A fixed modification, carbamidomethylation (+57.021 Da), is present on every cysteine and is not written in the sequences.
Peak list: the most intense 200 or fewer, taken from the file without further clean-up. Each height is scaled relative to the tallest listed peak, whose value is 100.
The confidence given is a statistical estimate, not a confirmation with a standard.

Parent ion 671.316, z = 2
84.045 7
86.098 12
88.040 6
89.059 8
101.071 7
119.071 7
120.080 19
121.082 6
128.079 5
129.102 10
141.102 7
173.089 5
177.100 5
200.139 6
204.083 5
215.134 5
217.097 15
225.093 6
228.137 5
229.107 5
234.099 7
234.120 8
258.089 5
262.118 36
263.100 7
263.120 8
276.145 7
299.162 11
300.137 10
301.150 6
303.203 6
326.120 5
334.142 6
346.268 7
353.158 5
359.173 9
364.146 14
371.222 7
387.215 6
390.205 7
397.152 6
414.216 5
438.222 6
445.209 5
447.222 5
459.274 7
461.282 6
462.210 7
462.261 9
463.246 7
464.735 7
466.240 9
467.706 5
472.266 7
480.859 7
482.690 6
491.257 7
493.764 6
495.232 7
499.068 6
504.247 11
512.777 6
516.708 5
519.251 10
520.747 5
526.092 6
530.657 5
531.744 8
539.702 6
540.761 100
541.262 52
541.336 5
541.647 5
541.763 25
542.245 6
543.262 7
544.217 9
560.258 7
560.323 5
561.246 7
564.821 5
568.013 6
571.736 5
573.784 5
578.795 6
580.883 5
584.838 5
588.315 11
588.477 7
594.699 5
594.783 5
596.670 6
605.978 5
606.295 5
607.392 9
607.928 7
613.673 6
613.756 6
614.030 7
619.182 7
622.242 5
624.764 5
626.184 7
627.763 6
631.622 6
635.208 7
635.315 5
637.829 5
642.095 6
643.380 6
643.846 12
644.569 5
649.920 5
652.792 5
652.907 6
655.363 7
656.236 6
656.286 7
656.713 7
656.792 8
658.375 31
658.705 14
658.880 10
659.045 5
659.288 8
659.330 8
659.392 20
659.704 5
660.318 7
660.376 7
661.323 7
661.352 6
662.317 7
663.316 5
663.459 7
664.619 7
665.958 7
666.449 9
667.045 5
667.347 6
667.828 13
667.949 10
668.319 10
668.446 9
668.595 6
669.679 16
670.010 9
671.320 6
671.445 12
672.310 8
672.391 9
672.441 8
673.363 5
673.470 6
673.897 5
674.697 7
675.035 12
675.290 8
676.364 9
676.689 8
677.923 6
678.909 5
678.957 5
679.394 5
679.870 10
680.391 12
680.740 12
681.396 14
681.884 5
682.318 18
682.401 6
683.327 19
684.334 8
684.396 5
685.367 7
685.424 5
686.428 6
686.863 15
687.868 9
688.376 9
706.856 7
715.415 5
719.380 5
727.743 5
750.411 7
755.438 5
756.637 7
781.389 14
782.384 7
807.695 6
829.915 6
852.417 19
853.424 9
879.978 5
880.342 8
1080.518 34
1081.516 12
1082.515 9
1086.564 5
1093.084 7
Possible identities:
* FNPMAVYENTR 99%
PTMs: none
Molecular formula: C59H88N16O18S
Calculated monoisotopic mass: 1340.6183 Da
Protein: Lysozyme A (LYZL4, F6ZMI7)
Location: 57-67
Measured neutral mass: 1340.617 Da
Order taken from the database: F1-N2, N9-R11
Annotated peaks:
mz,ion
390.205,y3
519.251,y4
682.318,y5
781.389,y6
852.417,y7
1080.518,y9
540.761,y9²⁺
262.118,b2
359.173,b3
561.246,b5
660.318,b6
544.217,b5-NH3
234.120,a2
662.317,precursor-H2O²⁺
671.320,precursor²⁺
300.137,PMA internal
84.045,imm(E-H2O)
120.080,imm(F)
263.120,b2 M+1
541.262,y9²⁺ M+1
541.763,y9²⁺ M+2
853.424,y7 M+1
1081.516,y9 M+1
1082.515,y9 M+2

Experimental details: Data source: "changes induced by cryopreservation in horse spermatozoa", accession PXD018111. Sample: Equus caballus. Experimental condition: material: spermatozoa; method: UHPLC-Q-TOF MS/MS, positive mode. Cleaved with trypsin. How were the ions fragmented? By CID.